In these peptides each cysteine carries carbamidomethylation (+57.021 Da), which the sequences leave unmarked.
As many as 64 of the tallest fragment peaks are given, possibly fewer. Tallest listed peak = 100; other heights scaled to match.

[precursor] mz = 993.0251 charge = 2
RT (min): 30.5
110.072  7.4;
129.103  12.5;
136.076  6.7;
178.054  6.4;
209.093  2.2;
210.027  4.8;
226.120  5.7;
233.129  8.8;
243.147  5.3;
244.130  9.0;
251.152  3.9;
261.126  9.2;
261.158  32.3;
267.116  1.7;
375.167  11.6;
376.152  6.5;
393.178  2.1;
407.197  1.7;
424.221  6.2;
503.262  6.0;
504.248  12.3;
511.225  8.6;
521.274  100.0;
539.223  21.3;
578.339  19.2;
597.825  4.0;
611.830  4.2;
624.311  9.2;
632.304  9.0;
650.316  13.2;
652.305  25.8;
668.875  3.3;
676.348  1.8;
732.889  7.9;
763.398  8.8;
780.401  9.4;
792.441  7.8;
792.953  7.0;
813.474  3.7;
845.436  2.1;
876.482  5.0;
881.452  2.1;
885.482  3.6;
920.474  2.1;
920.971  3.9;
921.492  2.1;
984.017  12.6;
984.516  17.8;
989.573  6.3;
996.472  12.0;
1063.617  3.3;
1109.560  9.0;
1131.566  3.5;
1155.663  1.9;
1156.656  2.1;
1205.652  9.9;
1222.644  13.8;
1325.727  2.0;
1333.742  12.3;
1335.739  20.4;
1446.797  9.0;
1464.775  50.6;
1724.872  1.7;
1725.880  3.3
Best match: SGAGEHLKTDLLLEPYNK 0.99
Modified residues: none
Molecular formula: C88H141N23O29
Error: +4.6 ppm
Share of listed intensity explained: 84%
From protein: Myosin-9 (MYH9, P35579)
Protein positions: 282-299
Order taken from the database: S1-A3, G4-E5, N17-K18
Peak annotations:
m/z 110.072: Imm-H
m/z 129.103: y1-H2O
m/z 136.076: Imm-Y
m/z 233.129: internal-PY-CO
m/z 243.147: y2-H2O
m/z 244.130: y2-NH3
m/z 251.152: internal-HL
m/z 261.126: internal-PY
m/z 261.158: y2
m/z 375.167: internal-PYN
m/z 407.197: y3-NH3
m/z 424.221: y3
m/z 503.262: y4-H2O
m/z 504.248: y4-NH3
m/z 511.225: a6
m/z 521.274: y4
m/z 539.223: b6
m/z 611.830: b12++
m/z 624.311: a7
m/z 632.304: y5-H2O
m/z 650.316: y5
m/z 652.305: b7
m/z 732.889: b14++
m/z 763.398: y6
m/z 780.401: b8
m/z 792.441: y13++
m/z 876.482: y7
m/z 881.452: b9
m/z 885.482: y15++
m/z 984.017: precursor-H2O++
m/z 984.516: precursor-NH3++
m/z 989.573: y8
m/z 996.472: b10
m/z 1109.560: b11
m/z 1205.652: y10
m/z 1222.644: b12
m/z 1333.742: y11
m/z 1335.739: b13
m/z 1464.775: b14
m/z 1724.872: b16
m/z 1725.880: b16 isotope

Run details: The sample was obtained from Homo sapiens. Experimental condition: strain: HUVEC; material: endothelial cell lysate immunoprecipitate; treatment: VEGF; time: 60 min; method: nanoLC-MS/MS Q Exactive, label-free DDA. Method used for fragmentation: HCD.